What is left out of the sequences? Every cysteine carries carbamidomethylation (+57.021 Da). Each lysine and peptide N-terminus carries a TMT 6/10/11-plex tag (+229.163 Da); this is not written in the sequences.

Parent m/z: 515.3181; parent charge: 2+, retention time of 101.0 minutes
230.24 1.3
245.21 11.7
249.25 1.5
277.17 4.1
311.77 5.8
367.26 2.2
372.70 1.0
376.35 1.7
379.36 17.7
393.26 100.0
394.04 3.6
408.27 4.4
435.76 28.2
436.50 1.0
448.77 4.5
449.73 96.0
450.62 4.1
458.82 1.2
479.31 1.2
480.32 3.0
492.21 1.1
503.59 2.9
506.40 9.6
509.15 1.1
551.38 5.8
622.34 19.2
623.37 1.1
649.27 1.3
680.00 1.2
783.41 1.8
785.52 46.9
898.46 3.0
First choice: HIAAYLL
Assignment confidence: 0.99
Could also be: none close
Modified residues: only the fixed ones; Formula: C47[13C]4H81N10[15N]O11; Precursor mass error: -0.5 ppm; Cleavages seen: 6 of 6; Protein match: Large subunit ribosomal protein LP2 (PAPYR_6855, A0ABQ8UFR8); Protein positions: 76-82; Residues the ladder does not order: none
Peak labels: 245.21 [y(2)] | 311.77 [b(4)(2+)] | 367.26 [b(1)] | 393.26 [b(5)(2+)] | 408.27 [y(3)] | 449.73 [b(6)(2+)] | 480.32 [b(2)] | 506.40 [precursor-H2O(2+)] | 551.38 [b(3)] | 622.34 [b(4)] | 623.37 [b(4) 13C] | 785.52 [b(5)] | 898.46 [b(6)]

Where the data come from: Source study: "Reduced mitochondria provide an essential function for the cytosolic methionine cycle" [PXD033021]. Sample species: Paratrimastix pyriformis. Recorded for this sample: material: cells; tmt channels: differential centrifugation subcellular fractions (LOPIT). The protease used was trypsin. Precursors were fragmented using CID; instrument: Orbitrap Fusion. Fragments were measured at unit resolution, so match them within 0.5 m/z.